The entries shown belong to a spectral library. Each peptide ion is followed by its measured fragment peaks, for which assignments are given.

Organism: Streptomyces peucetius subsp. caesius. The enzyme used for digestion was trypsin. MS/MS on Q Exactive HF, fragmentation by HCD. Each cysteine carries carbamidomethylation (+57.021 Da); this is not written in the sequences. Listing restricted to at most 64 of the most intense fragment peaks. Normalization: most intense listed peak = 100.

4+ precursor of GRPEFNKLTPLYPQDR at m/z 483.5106
136.076 ... 89 "immonium Y"
143.118 ... 17
147.113 ... 16
158.092 ... 8 "y1-NH3"
171.113 ... 7
175.120 ... 46 "y1"
183.150 ... 18 "int(PL-CO)"
185.165 ... 13
187.144 ... 7 "int(LT-CO)"
197.104 ... 13 "b2-NH3"
202.107 ... 7
211.145 ... 7 "int(PL)"
213.160 ... 10
214.130 ... 8 "b2"
215.139 ... 9 "int(LT)"
220.635 ... 11
226.119 ... 15 "int(PQ)"
246.181 ... 23
255.144 ... 13
258.133 ... 24 "y4^2+"
272.173 ... 14
284.683 ... 11
286.141 ... 8
290.145 ... 9 "y2"
309.145 ... 10
334.729 ... 11
343.209 ... 10
360.159 ... 7
418.205 ... 25 "y3"
440.265 ... 47
442.281 ... 14
462.759 ... 13 "b8-H2O^2+"
485.282 ... 9
498.229 ... 8 "y4-NH3"
508.286 ... 9
515.258 ... 100 "y4"
517.272 ... 10
522.284 ... 9 "b9^2+"
541.307 ... 9
549.308 ... 19
571.321 ... 15
598.844 ... 18
604.285 ... 9
605.331 ... 10
617.280 ... 11
618.349 ... 8 "b11-H2O^2+"
618.851 ... 8 "b11-NH3^2+"
634.376 ... 18
648.373 ... 21
678.324 ... 12 "y5"
683.912 ... 13
697.908 ... 13
701.333 ... 7 "b6"
715.409 ... 9
718.366 ... 13
723.399 ... 7
730.364 ... 11
799.434 ... 20
812.463 ... 13
829.430 ... 19 "b7"
847.438 ... 9
920.453 ... 7
942.513 ... 7 "b8"
1025.554 ... 9 "b9-H2O"
Confidence: 0.99

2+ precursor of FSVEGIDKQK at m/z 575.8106
84.081 ... 19 "immonium K-NH3"
86.097 ... 25 "immonium L/I"
98.097 ... 7
110.072 ... 8
116.343 ... 7
120.081 ... 100 "immonium F"
129.103 ... 34 "y1-H2O"
130.087 ... 10 "y1-NH3"
136.076 ... 75
143.118 ... 76
147.113 ... 14 "y1"
158.093 ... 7
159.113 ... 27 "int(SV-CO)"
162.091 ... 9
175.119 ... 28
187.107 ... 9 "int(SV)"
196.533 ... 6
201.088 ... 7
201.124 ... 14 "int(VE-CO)"
207.113 ... 51 "a2"
207.578 ... 7
217.099 ... 12 "b2-H2O"
224.578 ... 27
226.118 ... 11
229.118 ... 14 "int(VE)"
235.108 ... 36 "b2"
240.135 ... 8
244.129 ... 14 "int(DK)"
244.165 ... 12
249.161 ... 14
257.162 ... 11 "y2-H2O"
258.145 ... 13 "y2-NH3"
261.161 ... 10
275.174 ... 8 "y2"
286.143 ... 8
301.505 ... 12
306.181 ... 36 "a3"
316.165 ... 26 "b3-H2O"
317.820 ... 7
334.180 ... 8 "b3"
400.221 ... 13 "y7-H2O^2+"
403.266 ... 21 "y3"
458.757 ... 8 "y8^2+"
459.263 ... 8
518.290 ... 13 "y4"
542.286 ... 10
652.354 ... 8
653.332 ... 12
670.371 ... 7
688.404 ... 41 "y6"
705.314 ... 20
786.401 ... 7
799.428 ... 19 "y7-H2O"
800.420 ... 9 "y7-NH3"
817.443 ... 50 "y7"
818.411 ... 46
819.404 ... 14
916.508 ... 12 "y8"
981.465 ... 8
1003.533 ... 11 "y9"
Confidence: 0.99